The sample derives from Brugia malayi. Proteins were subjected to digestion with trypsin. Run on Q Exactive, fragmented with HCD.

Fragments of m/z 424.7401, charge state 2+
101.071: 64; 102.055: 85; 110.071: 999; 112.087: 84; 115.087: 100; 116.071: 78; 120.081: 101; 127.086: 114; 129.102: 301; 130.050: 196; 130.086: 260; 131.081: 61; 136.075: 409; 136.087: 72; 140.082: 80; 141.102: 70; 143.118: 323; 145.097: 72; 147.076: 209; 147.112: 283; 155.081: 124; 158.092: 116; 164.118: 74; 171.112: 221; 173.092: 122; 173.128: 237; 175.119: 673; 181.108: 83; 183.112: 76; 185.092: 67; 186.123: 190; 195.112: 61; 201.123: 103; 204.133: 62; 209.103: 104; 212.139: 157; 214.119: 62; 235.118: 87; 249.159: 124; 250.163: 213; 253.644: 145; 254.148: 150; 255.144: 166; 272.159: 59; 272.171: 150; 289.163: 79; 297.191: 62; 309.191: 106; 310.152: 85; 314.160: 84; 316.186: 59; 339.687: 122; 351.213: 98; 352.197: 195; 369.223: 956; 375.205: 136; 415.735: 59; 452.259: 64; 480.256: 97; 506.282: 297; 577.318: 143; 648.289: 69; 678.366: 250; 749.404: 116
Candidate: VATAHPPR
Confidence in the match: 99%
PTMs: none
Elemental formula: C37H61N13O10
Mass error: -0.9 ppm
Intensity explained: 58%
Cleavages seen: 7 of 7
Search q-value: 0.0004
Observed mass: 847.466 Da
Order taken from the database: none
Identified fragments: 110.07 [Imm-H], 369.22 [y3], 175.12 [y1], 143.12 [a2], 506.28 [y4], 678.37 [y6], 171.11 [b2], 352.20 [y3-17], 255.14 [y2-17], 254.15 [b3-18], 272.17 [y2], 253.64 [y4^2+], 375.21 [y7^2+], 155.08 [int AT-18], 339.69 [y6^2+], 173.09 [int AT], 158.09 [y1-17], 749.40 [y7], 209.10 [int AH], 351.21 [y3-18], 480.26 [b5], 235.12 [int HP], 310.15 [int TAH], 112.09 [Imm-R-17], 181.11 [int AH-28], 145.10 [int AT-28], 452.26 [a5], 195.11 [int PP], 272.16 [b3], 415.74 [prec-18^2+]